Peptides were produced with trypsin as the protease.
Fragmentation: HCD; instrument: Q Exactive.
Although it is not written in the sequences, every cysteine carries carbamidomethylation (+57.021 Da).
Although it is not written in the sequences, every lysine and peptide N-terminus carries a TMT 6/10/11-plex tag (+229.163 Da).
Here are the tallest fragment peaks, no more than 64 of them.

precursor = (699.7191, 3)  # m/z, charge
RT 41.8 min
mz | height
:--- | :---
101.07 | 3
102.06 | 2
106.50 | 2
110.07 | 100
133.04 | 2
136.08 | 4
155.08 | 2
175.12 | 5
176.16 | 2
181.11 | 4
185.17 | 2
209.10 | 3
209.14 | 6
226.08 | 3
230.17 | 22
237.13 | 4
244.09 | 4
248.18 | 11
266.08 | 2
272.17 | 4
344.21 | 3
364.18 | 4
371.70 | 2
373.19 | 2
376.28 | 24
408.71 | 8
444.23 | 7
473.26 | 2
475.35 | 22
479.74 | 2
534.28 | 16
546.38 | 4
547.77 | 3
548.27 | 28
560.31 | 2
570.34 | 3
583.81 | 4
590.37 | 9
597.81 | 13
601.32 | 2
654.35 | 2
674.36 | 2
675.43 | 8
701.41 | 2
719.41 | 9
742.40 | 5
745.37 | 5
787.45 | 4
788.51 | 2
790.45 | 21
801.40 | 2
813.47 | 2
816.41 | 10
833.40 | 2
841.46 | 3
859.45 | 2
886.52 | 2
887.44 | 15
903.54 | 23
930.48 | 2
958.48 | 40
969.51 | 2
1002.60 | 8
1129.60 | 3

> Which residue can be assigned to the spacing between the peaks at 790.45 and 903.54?
Difference 113.09, in line with leucine or isoleucine (L/I) (residue mass 113.08).

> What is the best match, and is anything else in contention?
NEQSGAAAHVIAEDVK
How sure: 0.99
Competing matches: none

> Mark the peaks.
101.07  immonium Q
102.06  immonium E
110.07  immonium H
181.11  int. AH-CO
209.10  int. AH
209.14  int. HV-CO
230.17  whole tag
237.13  int. HV
344.21  b1
376.28  y1
473.26  b2
475.35  y2
548.27  b9++
570.34  y8++
590.37  y3
597.81  b10++
601.32  b3
654.35  b11++
701.41  y4-H2O
719.41  y4
745.37  b5
790.45  y5
816.41  b6
859.45  a7
887.44  b7
903.54  y6
930.48  a8
958.48  b8
1002.60  y7